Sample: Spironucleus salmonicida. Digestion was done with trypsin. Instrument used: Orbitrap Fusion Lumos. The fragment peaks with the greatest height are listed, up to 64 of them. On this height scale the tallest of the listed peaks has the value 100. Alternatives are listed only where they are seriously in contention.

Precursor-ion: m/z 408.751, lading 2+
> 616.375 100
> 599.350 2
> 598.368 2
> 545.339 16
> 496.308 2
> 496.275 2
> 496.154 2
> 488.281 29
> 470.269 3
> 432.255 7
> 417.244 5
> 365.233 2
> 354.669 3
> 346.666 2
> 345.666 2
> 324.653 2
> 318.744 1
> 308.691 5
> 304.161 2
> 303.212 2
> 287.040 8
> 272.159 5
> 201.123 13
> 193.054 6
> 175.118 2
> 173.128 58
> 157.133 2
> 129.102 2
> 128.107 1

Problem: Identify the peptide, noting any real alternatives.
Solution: SIALERK (very high, 99%)

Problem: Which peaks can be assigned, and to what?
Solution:
303.212	y2
432.255	y3
545.339	y4
616.375	y5
308.691	y5++
365.233	y6++
201.123	b2
272.159	b3
129.102	y1-H2O
598.368	y5-H2O
599.350	y5-NH3
496.275	b5-H2O
173.128	a2
470.269	internal-ALER

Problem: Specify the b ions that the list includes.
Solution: b2 and b3.

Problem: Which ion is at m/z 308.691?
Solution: That peak, m/z 308.691, is y5++: the last 5 residues (ALERK), charge 2+.